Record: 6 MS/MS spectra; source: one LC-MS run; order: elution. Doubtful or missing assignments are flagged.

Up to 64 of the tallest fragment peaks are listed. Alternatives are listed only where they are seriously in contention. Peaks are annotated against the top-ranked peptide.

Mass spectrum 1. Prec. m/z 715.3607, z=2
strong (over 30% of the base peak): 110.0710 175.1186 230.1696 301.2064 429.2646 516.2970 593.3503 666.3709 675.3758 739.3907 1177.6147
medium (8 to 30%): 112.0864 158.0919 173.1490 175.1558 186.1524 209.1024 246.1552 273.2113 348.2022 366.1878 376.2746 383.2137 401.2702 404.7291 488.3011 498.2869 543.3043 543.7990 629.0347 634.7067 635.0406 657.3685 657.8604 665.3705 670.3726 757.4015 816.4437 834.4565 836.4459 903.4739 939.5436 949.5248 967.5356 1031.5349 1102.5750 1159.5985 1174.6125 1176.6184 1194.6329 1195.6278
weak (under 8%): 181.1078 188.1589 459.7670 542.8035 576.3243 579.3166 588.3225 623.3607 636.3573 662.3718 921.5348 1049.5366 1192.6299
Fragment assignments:
175.1186	y1 +R
246.1552	y2 +A
383.2137	y3 +H
593.3503	y5 +PL
301.2064	b1 +(+229.16)-A
429.2646	b2 +Q
516.2970	b3 +S
670.3726	b5 +PG
158.0919	y1-NH3
366.1878	y3-NH3
576.3243	y5-NH3
662.3718	y6-H3PO4
816.4437	y8-H3PO4
903.4739	y9-H3PO4
1031.5349	y10-H3PO4
498.2869	b3-H2O
739.3907	b6-H3PO4
836.4459	b7-H3PO4
949.5248	b8-H3PO4
543.7990	b9-H3PO4++
579.3166	b10-H3PO4++
273.2113	a1
401.2702	a2
488.3011	a3
666.3709	precursor-H3PO4++
181.1078	internal HA-CO
209.1024	internal HA
348.2022	internal PLH
110.0710	imm(H)
112.0864	imm(R-NH3)
230.1696	whole tag
Call: (+229.16)-AQSPGS(+79.97)PLHAR (firm, 99%)

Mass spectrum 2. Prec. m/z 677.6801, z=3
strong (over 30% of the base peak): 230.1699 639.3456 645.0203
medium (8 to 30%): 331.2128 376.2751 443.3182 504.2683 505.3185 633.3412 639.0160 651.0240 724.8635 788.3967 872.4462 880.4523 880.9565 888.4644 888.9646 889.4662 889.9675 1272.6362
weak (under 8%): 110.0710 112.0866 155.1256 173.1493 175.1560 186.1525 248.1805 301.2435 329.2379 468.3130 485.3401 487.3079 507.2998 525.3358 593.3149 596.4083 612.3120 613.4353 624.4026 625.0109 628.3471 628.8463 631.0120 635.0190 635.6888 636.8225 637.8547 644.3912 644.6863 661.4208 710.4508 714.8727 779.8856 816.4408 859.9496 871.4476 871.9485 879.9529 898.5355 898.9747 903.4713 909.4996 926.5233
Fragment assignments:
376.2751	y1 +K(+229.16)
505.3185	y2 +E
661.4208	y3 +R
331.2128	y3++
504.2683	y7++
612.3120	y9++ +SE
329.2379	b1 +(+229.16)-V
485.3401	b2 +R
487.3079	y2-H2O
644.3912	y3-NH3
816.4408	y5-NH3
903.4713	y6-NH3
724.8635	y12-H3PO4++
468.3130	b2-NH3
525.3358	b3-NH3
624.4026	b4-NH3
710.4508	b5-H3PO4
926.5233	b7-H3PO4
1272.6362	b11-H3PO4
636.8225	b11-H3PO4++
714.8727	b12-H3PO4++
301.2435	a1
645.0203	precursor-H3PO4+++
112.0866	imm(R-NH3)
230.1699	whole tag
Call: (+229.16)-VRGVS(+79.97)SESSGDREK(+229.16) (good, 85%); alternatively (+229.16)-VRGVSS(+79.97)ESSGDREK(+229.16) (speculative, 10%)

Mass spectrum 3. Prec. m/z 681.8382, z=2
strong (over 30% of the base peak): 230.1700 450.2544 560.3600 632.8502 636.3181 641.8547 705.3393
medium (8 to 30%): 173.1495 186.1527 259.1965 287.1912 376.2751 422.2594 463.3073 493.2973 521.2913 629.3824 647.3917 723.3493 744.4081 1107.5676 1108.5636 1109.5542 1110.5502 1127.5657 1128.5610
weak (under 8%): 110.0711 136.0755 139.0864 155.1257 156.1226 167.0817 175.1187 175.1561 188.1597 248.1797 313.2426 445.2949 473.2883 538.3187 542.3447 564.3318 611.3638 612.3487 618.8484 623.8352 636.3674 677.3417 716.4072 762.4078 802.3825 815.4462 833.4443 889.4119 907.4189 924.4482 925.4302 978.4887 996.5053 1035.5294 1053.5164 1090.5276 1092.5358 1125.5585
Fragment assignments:
376.2751	y1 +K(+229.16)
463.3073	y2 +S
560.3600	y3 +P
287.1912	b1 +(+229.16)-G
450.2544	b2 +Y
521.2913	b3 +A
636.3181	b4 +D
445.2949	y2-H2O
542.3447	y3-H2O
629.3824	y4-H3PO4
744.4081	y5-H3PO4
815.4462	y6-H3PO4
705.3393	b5-H3PO4
259.1965	a1
422.2594	a2
493.2973	a3
632.8502	precursor-H3PO4++
136.0755	imm(Y)
230.1700	whole tag
Call: (+229.16)-GYADS(+79.97)PSK(+229.16) (firm, 99%)

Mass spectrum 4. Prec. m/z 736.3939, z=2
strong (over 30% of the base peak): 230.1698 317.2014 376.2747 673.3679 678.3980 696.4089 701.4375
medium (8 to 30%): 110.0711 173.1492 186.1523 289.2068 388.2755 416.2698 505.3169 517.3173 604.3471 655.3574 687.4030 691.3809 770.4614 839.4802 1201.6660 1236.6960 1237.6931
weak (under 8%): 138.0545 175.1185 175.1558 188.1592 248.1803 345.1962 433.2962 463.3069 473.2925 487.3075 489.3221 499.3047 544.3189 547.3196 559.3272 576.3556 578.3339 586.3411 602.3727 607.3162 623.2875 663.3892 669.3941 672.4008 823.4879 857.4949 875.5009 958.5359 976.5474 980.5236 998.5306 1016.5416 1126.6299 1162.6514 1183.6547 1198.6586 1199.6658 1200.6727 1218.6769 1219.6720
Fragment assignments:
376.2747	y1 +K(+229.16)
505.3169	y2 +E
701.4375	y4 +PV
317.2014	b1 +(+229.16)-S
416.2698	b2 +V
517.3173	b3 +T
604.3471	b4 +S
487.3075	y2-H2O
770.4614	y5-H3PO4
857.4949	y6-H3PO4
958.5359	y7-H3PO4
499.3047	b3-H2O
586.3411	b4-H2O
673.3679	b5-H3PO4
998.5306	b8-H3PO4
289.2068	a1
388.2755	a2
489.3221	a3
576.3556	a4
687.4030	precursor-H3PO4++
230.1698	whole tag
Call: (+229.16)-SVTSS(+79.97)PVEK(+229.16) (firm, 99%)

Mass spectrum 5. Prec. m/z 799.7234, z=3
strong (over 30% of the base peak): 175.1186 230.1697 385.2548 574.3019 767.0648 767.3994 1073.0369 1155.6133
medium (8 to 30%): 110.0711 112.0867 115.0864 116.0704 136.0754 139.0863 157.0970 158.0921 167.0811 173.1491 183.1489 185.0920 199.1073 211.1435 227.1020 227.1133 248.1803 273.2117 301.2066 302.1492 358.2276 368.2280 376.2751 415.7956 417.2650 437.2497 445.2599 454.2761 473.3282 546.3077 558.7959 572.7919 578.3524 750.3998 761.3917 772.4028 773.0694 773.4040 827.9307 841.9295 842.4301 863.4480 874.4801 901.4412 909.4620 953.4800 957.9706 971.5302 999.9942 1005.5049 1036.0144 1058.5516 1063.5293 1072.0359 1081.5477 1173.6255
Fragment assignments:
175.1186	y1 +R
385.2548	y3 +PI
301.2066	b1 +(+229.16)-A
358.2276	b2 +G
445.2599	b3 +S
574.3019	b4 +E
901.4412	b7 +PET
572.7919	b9++ +SR
841.9295	b15++
158.0921	y1-NH3
368.2280	y3-NH3
454.2761	y4-H3PO4
761.3917	y7-H3PO4
874.4801	y8-H3PO4
971.5302	y9-H3PO4
1058.5516	y10-H3PO4
1155.6133	y11-H3PO4
750.3998	y14-H3PO4++
863.4480	y16-H3PO4++
999.9942	y19-H3PO4++
957.9706	b17-H3PO4++
273.2117	a1
417.2650	a3
546.3077	a4
767.0648	precursor-H3PO4+++
157.0970	internal PS-CO
167.0811	internal PS-H2O
183.1489	internal PL-CO
185.0920	internal PS
199.1073	internal EP-CO
211.1435	internal PL
227.1020	internal EP
112.0867	imm(R-NH3)
136.0754	imm(Y)
230.1697	whole tag
767.3994	precursor-H3PO4+++ isotope
842.4301	b15++ isotope
Call: (+229.16)-AGSEPETSRPSPLGSYS(+79.97)PIR (firm, 98%)

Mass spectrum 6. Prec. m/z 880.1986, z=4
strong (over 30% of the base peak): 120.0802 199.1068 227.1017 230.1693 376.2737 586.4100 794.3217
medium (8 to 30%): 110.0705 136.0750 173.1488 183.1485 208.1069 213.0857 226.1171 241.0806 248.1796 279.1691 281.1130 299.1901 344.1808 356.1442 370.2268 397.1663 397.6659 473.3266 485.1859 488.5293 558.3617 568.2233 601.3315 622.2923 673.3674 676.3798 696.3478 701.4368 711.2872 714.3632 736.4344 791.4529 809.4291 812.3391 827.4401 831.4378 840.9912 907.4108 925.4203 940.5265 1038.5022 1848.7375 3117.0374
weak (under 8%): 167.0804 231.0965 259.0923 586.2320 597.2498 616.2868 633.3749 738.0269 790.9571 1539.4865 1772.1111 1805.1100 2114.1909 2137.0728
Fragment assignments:
376.2737	y1 +K(+229.16)
586.4100	y3 +PL
701.4368	y4 +D
558.3617	y6++ +GK(+229.16)
397.1663	b1 +(+229.16)-S(+79.97)
597.2498	b3 +AE
711.2872	b4 +N
812.3391	b5 +T
925.4203	b6 +I
1038.5022	b7 +L
736.4344	y10-NH3++
370.2268	b2-H3PO4
714.3632	b5-H3PO4
794.3217	b5-H2O
907.4108	b6-H2O
940.5265	b7-H3PO4
356.1442	internal PEE
485.1859	internal PEEE
230.1693	whole tag
Call: (+229.16)-S(+79.97)AENTILPEEET(+79.97)VVQNTSAGK(+229.16)DPLK(+229.16) (tentative, 55%); alternatively (+229.16)-S(+79.97)AENTILPEEETVVQNT(+79.97)SAGK(+229.16)DPLK(+229.16) (speculative, 20%); alternatively (+229.16)-S(+79.97)AENTILPEEETVVQNTS(+79.97)AGK(+229.16)DPLK(+229.16) (speculative, 15%)

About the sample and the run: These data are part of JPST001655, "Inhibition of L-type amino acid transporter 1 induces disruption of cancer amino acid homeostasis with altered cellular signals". Taxonomy: Homo sapiens. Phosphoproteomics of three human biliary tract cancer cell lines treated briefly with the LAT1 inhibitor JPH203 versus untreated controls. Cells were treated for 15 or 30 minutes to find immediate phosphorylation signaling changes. Tryptic phosphopeptides enriched by Fe(III)-IMAC, TMT 10-plex labeled, mixed, high pH C18 fractionated; nano LC-MS/MS on Q Exactive, MS2-based TMT quantitation. The sample: material: biliary tract cancer cells; strain: KKU-100; time: 15 min; extract: Fe(III)-IMAC phosphopeptide enrichment. Proteolysis: trypsin. Instrument used: Q Exactive.